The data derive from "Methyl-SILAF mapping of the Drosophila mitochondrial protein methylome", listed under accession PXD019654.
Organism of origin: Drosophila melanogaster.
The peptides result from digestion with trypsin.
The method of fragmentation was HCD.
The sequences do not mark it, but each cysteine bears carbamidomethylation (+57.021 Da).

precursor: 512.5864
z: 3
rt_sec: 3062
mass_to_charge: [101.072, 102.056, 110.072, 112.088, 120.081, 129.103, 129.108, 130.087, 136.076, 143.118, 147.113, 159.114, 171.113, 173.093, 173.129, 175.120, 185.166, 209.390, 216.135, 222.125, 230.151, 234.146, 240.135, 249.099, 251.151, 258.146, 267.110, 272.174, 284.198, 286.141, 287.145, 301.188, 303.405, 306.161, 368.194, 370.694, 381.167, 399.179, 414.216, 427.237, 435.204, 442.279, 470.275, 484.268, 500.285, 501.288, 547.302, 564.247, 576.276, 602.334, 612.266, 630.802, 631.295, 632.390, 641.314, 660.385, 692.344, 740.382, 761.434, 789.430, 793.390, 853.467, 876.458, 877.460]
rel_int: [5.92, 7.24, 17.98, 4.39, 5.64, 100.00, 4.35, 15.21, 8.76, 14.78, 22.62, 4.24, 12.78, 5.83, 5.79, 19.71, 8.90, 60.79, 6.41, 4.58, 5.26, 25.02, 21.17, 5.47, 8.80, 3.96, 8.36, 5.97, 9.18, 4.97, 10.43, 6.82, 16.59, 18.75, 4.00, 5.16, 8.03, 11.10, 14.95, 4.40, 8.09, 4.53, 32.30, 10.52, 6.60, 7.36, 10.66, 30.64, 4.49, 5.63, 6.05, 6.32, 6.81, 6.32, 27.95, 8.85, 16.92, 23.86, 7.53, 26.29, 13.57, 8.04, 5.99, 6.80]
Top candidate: EKQEDITKEEMR (prob. 99%)
Modified residues: none
Calculated mass: 1534.7297 Da
Matched intensity: 22%
Bond coverage: 7 of 11
Species: Drosophila melanogaster
Fragment annotation: y1 at 175.120; y2 at 306.161; y3 at 435.204; y4 at 564.247; y5 at 692.344; y6 at 793.390; b2 at 258.146; y10-H2O^2 at 630.802; y10-NH3^2 at 631.295; b2-H2O at 240.135; b3-H2O at 368.194; b5-H2O at 612.266; a1 at 102.056; a2 at 230.151; imm(Q) at 101.072; imm(R-NH3) at 112.088
Further peaks fit a co-eluting peptide: RVQYLESK, 2+, precursor 511.79. Ions: y1 at 147.113; y2 at 234.146; b4 at 547.302; b5 at 660.385; b6 at 789.430; b7 at 876.458